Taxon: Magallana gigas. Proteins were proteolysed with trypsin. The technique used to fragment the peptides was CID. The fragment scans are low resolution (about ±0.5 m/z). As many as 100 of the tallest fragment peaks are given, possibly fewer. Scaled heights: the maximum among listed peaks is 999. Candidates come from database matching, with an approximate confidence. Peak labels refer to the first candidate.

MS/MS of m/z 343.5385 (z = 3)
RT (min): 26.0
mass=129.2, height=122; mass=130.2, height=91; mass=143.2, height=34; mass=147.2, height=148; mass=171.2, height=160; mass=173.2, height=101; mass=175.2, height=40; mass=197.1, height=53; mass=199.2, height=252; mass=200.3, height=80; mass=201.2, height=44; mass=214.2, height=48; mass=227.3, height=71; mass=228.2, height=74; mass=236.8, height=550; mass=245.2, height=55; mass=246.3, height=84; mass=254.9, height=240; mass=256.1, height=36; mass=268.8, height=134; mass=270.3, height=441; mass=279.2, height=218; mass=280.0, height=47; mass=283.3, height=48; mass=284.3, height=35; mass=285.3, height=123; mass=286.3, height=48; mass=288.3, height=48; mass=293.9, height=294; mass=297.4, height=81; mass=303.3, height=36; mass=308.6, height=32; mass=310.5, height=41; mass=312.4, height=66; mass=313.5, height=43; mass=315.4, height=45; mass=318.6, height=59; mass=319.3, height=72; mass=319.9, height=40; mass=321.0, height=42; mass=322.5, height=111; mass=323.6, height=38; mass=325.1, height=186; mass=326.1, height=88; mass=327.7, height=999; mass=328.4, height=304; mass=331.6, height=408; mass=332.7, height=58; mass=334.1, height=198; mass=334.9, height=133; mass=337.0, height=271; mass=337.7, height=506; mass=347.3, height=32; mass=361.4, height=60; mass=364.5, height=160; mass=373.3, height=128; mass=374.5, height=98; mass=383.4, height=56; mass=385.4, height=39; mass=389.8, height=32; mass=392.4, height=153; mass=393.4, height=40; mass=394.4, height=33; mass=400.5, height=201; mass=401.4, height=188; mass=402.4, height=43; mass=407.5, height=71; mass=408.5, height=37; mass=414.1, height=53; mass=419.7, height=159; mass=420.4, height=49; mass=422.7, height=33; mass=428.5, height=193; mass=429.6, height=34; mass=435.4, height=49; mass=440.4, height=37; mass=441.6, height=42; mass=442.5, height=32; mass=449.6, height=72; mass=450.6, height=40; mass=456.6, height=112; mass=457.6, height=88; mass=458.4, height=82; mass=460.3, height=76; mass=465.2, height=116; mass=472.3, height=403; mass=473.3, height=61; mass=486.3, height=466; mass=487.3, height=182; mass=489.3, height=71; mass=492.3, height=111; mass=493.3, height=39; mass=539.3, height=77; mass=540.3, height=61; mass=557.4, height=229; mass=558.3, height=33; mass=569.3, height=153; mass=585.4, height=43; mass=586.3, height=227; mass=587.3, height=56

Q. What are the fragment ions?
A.
147.2  y1 +K
246.3  y2 +V
347.3  y3 +T
460.3  y4 +L
557.4  y5 +P
279.2  y5^2+
337.0  y6^2+ +D
465.2  y8^2+ +KE
472.3  b4
236.8  b4^2+
569.3  b5 +P
285.3  b5^2+
392.4  b7^2+ or y7-H2O^2+
337.7  p-H2O^3+
473.3  b4 iso1
558.3  y5 iso1

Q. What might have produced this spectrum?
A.
  VKEDPLTVK: 99%

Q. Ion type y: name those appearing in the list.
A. y1, y2, y3, y4, y5, y6 and y8.